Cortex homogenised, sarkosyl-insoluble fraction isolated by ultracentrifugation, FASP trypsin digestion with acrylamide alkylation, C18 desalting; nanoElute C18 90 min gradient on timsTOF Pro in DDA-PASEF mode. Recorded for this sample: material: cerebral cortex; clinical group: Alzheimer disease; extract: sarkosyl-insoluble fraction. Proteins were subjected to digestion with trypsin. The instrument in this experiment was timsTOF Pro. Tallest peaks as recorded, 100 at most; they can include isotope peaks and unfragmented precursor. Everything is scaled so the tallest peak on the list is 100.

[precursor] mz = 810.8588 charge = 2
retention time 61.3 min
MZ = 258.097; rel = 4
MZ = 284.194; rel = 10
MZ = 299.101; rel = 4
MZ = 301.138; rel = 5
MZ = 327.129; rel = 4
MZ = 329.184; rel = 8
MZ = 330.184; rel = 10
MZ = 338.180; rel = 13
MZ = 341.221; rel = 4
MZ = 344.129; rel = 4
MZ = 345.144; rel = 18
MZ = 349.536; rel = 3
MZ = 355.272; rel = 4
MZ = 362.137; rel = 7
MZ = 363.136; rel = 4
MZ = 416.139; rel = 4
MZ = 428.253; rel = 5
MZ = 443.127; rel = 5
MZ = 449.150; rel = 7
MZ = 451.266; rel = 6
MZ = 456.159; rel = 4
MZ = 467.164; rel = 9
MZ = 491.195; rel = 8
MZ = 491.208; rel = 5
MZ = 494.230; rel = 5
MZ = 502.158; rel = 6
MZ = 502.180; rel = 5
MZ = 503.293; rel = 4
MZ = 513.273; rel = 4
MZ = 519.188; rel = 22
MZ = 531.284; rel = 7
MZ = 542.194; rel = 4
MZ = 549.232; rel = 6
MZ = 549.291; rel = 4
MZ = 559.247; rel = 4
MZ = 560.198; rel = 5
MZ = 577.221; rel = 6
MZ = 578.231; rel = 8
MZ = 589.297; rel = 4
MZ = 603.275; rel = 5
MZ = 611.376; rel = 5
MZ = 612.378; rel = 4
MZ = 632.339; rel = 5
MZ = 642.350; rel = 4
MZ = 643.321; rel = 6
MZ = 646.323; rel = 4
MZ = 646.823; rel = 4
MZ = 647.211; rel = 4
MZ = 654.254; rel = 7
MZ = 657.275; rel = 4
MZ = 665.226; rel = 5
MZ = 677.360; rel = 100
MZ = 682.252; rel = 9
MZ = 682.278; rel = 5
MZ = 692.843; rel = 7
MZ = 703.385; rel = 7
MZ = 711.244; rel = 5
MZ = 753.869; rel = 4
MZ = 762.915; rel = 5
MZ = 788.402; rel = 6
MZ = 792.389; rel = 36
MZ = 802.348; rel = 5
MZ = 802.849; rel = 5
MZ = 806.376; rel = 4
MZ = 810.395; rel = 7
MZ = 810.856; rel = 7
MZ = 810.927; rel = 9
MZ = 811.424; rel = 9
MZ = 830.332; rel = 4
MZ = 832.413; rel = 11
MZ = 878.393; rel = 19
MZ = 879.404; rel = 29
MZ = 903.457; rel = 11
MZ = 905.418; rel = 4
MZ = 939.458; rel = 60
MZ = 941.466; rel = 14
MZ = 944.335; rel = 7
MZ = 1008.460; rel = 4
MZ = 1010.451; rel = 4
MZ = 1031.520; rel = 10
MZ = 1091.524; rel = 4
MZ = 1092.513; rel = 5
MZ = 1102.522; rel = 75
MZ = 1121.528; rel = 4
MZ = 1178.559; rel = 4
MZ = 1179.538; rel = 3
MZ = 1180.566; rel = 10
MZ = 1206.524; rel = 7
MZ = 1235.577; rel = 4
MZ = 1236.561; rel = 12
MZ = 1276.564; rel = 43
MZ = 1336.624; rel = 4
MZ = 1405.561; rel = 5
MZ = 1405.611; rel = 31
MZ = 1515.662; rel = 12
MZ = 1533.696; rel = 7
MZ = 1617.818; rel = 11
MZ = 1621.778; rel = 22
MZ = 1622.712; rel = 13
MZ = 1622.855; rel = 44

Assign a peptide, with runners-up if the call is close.
SQEC(+71.04)YFDPELYR (very strong)

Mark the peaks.
y2: 338.180
y3: 451.266
y5: 677.360
y6: 792.389
y7: 939.458
y8: 1102.522
y9: 1276.564
y10: 1405.611
b3: 345.144
b4: 519.188
b5: 682.252
b7: 944.335
y11-H2O: 1515.662
b3-H2O: 327.129
b4-NH3: 502.158
b5-NH3: 665.226
a4: 491.195
a5: 654.254
prec-NH3++: 802.348
prec++: 810.856
prec-NH3++ isotope: 802.849